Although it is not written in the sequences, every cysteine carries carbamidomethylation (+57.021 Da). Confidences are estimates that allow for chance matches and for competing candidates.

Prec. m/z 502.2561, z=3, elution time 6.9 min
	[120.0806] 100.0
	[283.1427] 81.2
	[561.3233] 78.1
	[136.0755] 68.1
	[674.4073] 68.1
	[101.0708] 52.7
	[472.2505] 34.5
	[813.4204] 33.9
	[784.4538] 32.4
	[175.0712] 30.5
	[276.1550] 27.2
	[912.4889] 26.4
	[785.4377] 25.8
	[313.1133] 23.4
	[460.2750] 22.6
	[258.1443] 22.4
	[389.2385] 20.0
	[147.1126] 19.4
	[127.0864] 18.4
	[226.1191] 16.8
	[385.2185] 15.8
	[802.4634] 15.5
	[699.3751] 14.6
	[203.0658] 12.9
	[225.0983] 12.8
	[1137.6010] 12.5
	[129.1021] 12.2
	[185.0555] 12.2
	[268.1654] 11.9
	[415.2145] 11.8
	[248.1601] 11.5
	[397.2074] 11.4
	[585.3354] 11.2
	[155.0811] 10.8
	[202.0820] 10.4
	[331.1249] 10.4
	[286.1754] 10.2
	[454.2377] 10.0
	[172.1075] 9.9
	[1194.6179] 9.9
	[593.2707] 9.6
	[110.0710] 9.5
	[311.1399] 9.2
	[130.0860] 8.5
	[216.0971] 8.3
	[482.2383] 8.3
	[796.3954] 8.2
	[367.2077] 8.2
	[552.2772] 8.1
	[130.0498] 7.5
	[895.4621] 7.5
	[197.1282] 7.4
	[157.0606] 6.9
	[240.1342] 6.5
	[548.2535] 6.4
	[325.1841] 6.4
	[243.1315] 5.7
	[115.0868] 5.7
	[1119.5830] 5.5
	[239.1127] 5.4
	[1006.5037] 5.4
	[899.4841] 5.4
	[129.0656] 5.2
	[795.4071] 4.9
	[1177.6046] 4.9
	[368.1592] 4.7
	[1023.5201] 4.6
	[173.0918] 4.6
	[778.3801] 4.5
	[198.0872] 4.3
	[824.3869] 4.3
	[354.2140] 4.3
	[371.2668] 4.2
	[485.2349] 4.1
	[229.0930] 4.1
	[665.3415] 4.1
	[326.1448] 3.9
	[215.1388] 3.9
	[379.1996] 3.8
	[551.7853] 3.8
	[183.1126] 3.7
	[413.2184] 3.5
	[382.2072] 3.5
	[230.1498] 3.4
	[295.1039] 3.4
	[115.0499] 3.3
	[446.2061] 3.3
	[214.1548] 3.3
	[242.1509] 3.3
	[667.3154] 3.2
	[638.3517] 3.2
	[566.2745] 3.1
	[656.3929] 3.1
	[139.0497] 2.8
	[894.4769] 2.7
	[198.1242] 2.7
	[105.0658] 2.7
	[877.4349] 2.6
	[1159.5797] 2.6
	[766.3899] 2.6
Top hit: FYGPQVNNISHTK [very high]
PTMs: none | Monoisotopic mass: 1503.7470 Da | Bonds covered: 10 of 12 | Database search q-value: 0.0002 | Observed mass: 1503.746 Da | Residues the ladder does not order: F1-Y2, P4-Q5
Fragment annotation: [(120.0806, "imm(F)"), (283.1427, "a2"), (136.0755, "imm(Y)"), (101.0708, "imm(Q)"), (472.2505, "y4"), (813.4204, "y7"), (912.4889, "y8"), (147.1126, "y1"), (127.0864, "GP-CO internal"), (226.1191, "PQ internal"), (385.2185, "y3"), (699.3751, "y6"), (225.0983, "SH internal"), (1137.6010, "y10"), (129.1021, "y1-H2O"), (248.1601, "y2"), (585.3354, "y5"), (155.0811, "GP internal"), (454.2377, "y4-H2O"), (1194.6179, "y11"), (593.2707, "b5"), (110.0710, "imm(H)"), (311.1399, "b2"), (130.0860, "y1-NH3"), (796.3954, "y7-NH3"), (367.2077, "y3-H2O"), (895.4621, "y8-NH3"), (325.1841, "PQV internal"), (1119.5830, "y10-H2O"), (239.1127, "HT internal"), (795.4071, "y7-H2O"), (1177.6046, "y11-NH3"), (368.1592, "b3"), (1023.5201, "y9-NH3"), (229.0930, "NN internal"), (326.1448, "SHT internal"), (382.2072, "GPQV internal"), (230.1498, "y2-H2O"), (446.2061, "YGPQ internal"), (894.4769, "y8-H2O"), (198.1242, "PQ-CO internal")]

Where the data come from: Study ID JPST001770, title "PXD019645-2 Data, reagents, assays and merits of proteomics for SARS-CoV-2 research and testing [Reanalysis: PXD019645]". Proteins were subjected to digestion with trypsin. The spectra were recorded on Orbitrap Fusion Lumos.